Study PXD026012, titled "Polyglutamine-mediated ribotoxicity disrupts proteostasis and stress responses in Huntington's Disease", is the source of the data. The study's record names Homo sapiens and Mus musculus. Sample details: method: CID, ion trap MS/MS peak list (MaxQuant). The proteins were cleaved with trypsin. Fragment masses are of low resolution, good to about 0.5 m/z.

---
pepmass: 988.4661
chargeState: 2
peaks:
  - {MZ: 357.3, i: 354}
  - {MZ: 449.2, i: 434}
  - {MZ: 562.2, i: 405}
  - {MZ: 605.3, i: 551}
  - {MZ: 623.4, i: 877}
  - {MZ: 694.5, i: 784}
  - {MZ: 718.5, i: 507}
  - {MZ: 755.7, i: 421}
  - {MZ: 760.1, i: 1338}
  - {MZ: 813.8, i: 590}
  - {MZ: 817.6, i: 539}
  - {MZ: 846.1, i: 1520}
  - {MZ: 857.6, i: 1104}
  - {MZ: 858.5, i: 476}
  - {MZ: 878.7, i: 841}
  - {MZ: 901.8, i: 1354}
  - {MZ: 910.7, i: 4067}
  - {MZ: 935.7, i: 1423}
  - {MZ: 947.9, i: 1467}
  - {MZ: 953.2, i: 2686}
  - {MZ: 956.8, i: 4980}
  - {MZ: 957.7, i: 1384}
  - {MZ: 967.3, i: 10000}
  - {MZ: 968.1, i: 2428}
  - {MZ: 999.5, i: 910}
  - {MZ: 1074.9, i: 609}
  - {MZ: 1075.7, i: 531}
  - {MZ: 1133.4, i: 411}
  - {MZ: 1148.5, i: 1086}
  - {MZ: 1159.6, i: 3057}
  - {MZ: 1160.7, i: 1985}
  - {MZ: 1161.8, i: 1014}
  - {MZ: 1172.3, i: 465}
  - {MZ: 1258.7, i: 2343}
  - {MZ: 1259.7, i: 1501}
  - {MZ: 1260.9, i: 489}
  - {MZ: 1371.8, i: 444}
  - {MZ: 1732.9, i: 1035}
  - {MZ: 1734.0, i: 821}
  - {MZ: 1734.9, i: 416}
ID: [+43.0058]-IEGDM[+15.9949]IVC[+57.0215]AAYAHELPK (confidence 0.85); or other (confidence 0.15)
Elemental formula: C85H134N22O28S2 | Precursor error: -0.1 ppm | Explained intensity: 43% | Measured neutral mass: 1974.918 Da
Ion assignments:
- 357.3: y3
- 605.3: b5
- 623.4: y5
- 694.5: y6
- 718.5: b6
- 760.1: y13++
- 846.1: y15++
- 857.6: y7
- 858.5: y7 iso1
- 901.8: y16-H2O++
- 910.7: y16++
- 999.5: y9
- 1159.6: y10
- 1160.7: y10 iso1
- 1258.7: y11
- 1259.7: y11 iso1
- 1371.8: y12
- 1732.9: b15
- 1734.0: b15 iso1